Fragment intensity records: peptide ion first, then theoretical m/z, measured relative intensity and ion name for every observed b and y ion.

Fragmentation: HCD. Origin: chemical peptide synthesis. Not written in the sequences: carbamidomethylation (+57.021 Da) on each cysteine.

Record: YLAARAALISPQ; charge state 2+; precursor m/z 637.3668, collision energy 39
<pre>
147.08 : 1000 y1
244.13 : 970 y2
277.15 : 40 b2
331.16 : 120 y3
348.19 : 30 b3
419.23 : 20 b4
575.33 : 40 b5
646.37 : 10 b6
717.40 : 60 b7
830.49 : 150 b8
926.54 : 10 y9
943.57 : 80 b9
997.58 : 30 y10
1030.60 : 70 b10
</pre>

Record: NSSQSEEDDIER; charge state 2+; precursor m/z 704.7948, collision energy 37
<pre>
175.12 : 350 y1
202.08 : 470 b2
289.11 : 60 b3
304.16 : 140 y2
417.25 : 420 y3
532.27 : 410 y4
647.30 : 300 y5
776.34 : 430 y6
905.38 : 360 y7
992.42 : 1000 y8
1120.48 : 140 y9
1207.51 : 280 y10
1294.54 : 20 y11
</pre>

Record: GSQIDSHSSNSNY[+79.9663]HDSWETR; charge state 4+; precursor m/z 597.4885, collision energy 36
<pre>
145.06 : 410 b2
175.12 : 240 y1
273.12 : 90 b3
276.17 : 1000 y2
405.21 : 240 y3
465.71 : 270 y7++
587.22 : 180 y8++
591.29 : 290 y4
600.56 : 220 y14+++
629.57 : 450 y15+++
644.24 : 80 y9++
667.92 : 390 y16+++
678.32 : 940 y5
687.76 : 320 y10++
705.61 : 230 y17+++
744.78 : 290 y11++
788.30 : 370 y12++
793.35 : 970 y6
831.81 : 790 y13++
900.34 : 100 y14++
930.41 : 520 y7
943.86 : 90 y15++
1173.44 : 60 y8
</pre>

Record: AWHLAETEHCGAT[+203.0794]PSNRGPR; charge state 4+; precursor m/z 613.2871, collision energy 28
<pre>
258.12 : 210 b2
395.18 : 530 b3
504.90 : 240 y12+++
508.27 : 80 b4
538.25 : 210 b9++
581.60 : 170 y14+++
608.31 : 460 y10++
618.27 : 90 b10++
624.61 : 100 y15+++
648.29 : 970 y16+++
685.99 : 1000 y17+++
688.32 : 740 y11++
708.35 : 60 b6
731.67 : 980 y18+++
756.85 : 160 y12++
871.90 : 170 y14++
936.42 : 60 y15++
971.94 : 260 y16++
1028.48 : 70 y17++
</pre>